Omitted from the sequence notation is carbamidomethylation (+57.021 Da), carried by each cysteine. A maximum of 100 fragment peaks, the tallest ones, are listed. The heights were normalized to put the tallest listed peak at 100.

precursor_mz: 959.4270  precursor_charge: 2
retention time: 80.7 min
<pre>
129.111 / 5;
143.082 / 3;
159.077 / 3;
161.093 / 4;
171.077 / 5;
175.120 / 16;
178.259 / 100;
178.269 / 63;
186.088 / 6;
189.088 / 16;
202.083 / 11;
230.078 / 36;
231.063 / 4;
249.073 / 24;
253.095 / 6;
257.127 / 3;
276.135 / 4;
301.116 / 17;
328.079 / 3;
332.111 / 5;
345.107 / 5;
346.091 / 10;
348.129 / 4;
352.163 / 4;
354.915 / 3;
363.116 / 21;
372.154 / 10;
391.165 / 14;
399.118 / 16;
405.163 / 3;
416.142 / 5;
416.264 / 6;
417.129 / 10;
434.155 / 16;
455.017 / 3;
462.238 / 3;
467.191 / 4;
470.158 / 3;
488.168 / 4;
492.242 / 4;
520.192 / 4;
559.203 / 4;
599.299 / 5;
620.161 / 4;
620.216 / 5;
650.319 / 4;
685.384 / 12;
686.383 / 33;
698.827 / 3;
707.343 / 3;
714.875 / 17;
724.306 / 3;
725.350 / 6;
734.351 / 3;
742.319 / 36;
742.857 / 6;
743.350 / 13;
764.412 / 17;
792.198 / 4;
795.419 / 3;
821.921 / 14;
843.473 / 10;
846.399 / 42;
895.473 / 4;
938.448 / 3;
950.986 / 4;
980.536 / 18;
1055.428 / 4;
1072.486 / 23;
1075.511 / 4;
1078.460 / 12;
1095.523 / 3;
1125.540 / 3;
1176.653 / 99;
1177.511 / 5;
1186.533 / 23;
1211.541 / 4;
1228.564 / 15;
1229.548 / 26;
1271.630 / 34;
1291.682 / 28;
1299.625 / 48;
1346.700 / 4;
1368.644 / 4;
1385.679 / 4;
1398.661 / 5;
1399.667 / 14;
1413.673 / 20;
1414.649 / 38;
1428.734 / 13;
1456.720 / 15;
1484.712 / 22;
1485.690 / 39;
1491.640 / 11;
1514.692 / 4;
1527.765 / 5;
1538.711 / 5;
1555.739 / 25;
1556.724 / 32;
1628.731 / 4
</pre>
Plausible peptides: {"TSTDDGIRPENLNAANDD": "99%"}
Modifications: none | Formula: C75H120N24O35 | Calculated mass: 1916.8348 Da | Error: +2.4 ppm | Bonds covered: 13 of 17 | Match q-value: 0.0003 | Protein: Hypothetical conserved protein (RHE_CH01551, Q2K9Y3) | Protein positions: 80-97 | Species: Rhizobium etli | Neutral mass: 1916.839 Da | Order taken from the database: T1-S2, G6-I7, P9-E10
Identified fragments: y2+ (249.07), y3+ (363.12), y4+ (434.16), y11+ (1228.56), y13+ (1398.66), y15+ (1628.73), b2+ (189.09), b4+ (405.16), b5+ (520.19), b8+ (846.40), b10+ (1072.49), b11+ (1186.53), b12+ (1299.63), b12++ (650.32), b13+ (1413.67), b13++ (707.34), b14+ (1484.71), b14++ (742.86), b15+ (1555.74), y2-H2O+ (231.06), y3-H2O+ (345.11), y3-NH3+ (346.09), y4-H2O+ (416.14), y4-NH3+ (417.13), y5-NH3+ (488.17), y10-NH3+ (1055.43), y11-NH3+ (1211.54), b2-H2O+ (171.08), b6-H2O+ (559.20), b13-NH3++ (698.83), b14-NH3++ (734.35), b15-NH3+ (1538.71), a2+ (161.09), a12+ (1271.63), a13+ (1385.68), a14+ (1456.72), NAA internal (257.13), AND internal (301.12), TDD internal (332.11), AAND internal (372.15)

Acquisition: Biological source: Rhizobium etli CFN 42. Sample details: strain: CFN42; material: bacteroids from root nodules; setting: symbiosis with Phaseolus vulgaris; time: 18 days post-inoculation. The protease here was trypsin. These are HCD spectra acquired on LTQ.